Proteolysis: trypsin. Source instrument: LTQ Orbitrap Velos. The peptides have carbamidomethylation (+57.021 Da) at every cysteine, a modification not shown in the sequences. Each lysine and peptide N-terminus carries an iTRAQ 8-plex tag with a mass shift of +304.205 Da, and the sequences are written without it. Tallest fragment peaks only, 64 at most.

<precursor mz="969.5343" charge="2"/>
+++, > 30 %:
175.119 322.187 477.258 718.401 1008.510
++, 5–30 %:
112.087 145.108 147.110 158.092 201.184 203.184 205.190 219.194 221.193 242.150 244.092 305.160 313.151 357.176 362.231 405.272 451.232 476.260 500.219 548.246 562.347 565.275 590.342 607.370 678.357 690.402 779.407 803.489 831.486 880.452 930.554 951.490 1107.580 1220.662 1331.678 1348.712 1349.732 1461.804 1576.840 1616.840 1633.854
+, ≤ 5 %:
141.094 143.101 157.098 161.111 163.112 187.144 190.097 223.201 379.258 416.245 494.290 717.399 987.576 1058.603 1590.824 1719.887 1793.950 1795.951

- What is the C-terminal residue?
  It is arginine (R).

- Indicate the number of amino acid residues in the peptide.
  Its length is 15 residues.

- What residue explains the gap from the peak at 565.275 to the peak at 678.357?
  Gap of 113.082 observed, consistent with residue mass 113.084 for leucine or isoleucine (L/I).

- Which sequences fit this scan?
  GDLQLVGATTLNEFR [99%]

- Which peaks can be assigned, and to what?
  175.119 → y1
322.187 → y2
451.232 → y3
565.275 → y4
678.357 → y5
779.407 → y6
880.452 → y7
951.490 → y8
1008.510 → y9
1107.580 → y10
1220.662 → y11
1348.712 → y12
1461.804 → y13
1576.840 → y14
362.231 → b1
477.258 → b2
590.342 → b3
718.401 → b4
831.486 → b5
930.554 → b6
987.576 → b7
1058.603 → b8
158.092 → y1-NH3
305.160 → y2-NH3
548.246 → y4-NH3
562.347 → a3
803.489 → a5
157.098 → int VG
242.150 → int LQ
244.092 → int NE
357.176 → int DLQ
112.087 → immonium R-NH3

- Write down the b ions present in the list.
  b1, b2, b3, b4, b5, b6, b7 and b8.